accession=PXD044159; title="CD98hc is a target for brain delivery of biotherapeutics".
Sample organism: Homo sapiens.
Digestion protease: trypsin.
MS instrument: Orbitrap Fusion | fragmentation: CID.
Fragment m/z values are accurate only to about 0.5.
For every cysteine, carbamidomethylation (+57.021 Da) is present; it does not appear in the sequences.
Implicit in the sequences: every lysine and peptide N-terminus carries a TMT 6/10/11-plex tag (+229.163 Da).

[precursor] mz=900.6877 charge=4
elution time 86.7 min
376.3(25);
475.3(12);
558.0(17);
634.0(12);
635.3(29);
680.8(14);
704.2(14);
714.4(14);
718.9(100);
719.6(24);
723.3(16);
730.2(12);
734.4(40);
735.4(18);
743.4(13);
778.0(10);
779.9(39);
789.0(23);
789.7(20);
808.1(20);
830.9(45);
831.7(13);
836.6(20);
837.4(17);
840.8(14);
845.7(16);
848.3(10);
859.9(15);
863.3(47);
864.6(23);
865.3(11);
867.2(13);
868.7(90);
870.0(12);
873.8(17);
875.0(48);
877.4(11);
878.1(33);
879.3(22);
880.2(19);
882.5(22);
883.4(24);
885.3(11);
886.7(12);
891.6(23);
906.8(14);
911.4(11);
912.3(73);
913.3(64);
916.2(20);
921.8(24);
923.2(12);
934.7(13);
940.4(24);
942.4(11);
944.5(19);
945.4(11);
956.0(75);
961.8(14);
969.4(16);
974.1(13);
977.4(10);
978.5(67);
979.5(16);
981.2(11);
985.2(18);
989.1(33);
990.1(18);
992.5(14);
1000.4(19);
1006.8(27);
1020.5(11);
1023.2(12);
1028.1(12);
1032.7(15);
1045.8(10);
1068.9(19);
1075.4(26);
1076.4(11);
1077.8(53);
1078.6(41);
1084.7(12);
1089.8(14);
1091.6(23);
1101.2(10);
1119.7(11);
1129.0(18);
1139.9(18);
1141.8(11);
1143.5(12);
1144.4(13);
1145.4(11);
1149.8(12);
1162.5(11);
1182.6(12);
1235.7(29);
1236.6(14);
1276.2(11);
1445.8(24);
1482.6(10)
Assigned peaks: 376.3 [y(1)], 475.3 [y(2)], 635.3 [y(3)], 734.4 [y(4)], 863.3 [y(5)], 978.5 [y(6)], 1091.6 [y(7)], 1235.7 [y(9)], 1445.8 [y(11)], 944.5 [b(7)], 743.4 [b(11)^2], 940.4 [b(14)^2], 1020.5 [b(15)^2], 1077.8 [b(16)^2], 875.0 [b(21)^3], 989.1 [b(24)^3], 735.4 [y(4) iso1], 945.4 [b(7) iso1], 979.5 [y(6) iso1], 1236.6 [y(9) iso1]
Top candidate: GVSPNYPRPCQPCHCDPIGSLN[+0.9840]EVCVK
Est. probability: 0.95
PTMs: deamidation on N22; Share of listed intensity explained: 25%; Bond coverage: 13 of 26; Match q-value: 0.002